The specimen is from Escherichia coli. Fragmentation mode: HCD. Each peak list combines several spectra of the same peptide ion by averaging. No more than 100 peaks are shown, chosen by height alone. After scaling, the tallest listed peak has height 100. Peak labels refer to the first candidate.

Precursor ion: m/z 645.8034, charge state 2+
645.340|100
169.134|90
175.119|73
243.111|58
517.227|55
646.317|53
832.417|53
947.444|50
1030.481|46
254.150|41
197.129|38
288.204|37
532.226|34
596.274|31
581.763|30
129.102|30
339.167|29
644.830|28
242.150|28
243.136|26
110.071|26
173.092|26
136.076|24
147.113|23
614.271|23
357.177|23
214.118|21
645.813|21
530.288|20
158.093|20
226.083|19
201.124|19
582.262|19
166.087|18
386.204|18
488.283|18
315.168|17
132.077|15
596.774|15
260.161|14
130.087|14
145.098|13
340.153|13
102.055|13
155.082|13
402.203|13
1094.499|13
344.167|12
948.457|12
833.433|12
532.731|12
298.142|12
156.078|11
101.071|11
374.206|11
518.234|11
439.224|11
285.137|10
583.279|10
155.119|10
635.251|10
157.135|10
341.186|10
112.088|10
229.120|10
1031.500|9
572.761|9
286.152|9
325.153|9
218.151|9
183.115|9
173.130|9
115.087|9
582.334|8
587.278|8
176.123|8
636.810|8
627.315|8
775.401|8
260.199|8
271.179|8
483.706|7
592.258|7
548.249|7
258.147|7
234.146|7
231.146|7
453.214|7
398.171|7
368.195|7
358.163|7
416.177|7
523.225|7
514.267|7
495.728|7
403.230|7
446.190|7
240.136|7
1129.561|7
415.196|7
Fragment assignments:
- 175.12: y1
- 288.20: y2
- 488.28: y4
- 775.40: y7
- 832.42: y8
- 947.44: y9
- 197.13: b2
- 344.17: b3
- 158.09: y1-NH3
- 271.18: y2-NH3
- 1030.48: y10-CH4SO
- 1129.56: y11-CH4SO
- 169.13: a2
- 645.81: p++
- 102.06: Imm-E
- 112.09: Imm-R-NH3
- 176.12: y1 M+1
- 833.43: y8 M+1
- 948.46: y9 M+1
- 1031.50: y10-CH4SO M+1
Assignment: PVM[Oxidation]N[Deamidated]GGTEAELR, 0.99
Modified residues: oxidation on M3 and deamidation on N4
Elemental formula: C52H87N15O21S
Calculated monoisotopic mass: 1289.5922 Da
Intensity explained: 29%
Bonds covered: 7 of 11
Protein: Valine--tRNA ligase (valS, P07118)
Residues: 722-733
Order taken from the database: P1-V2, G6-E8, A9-E10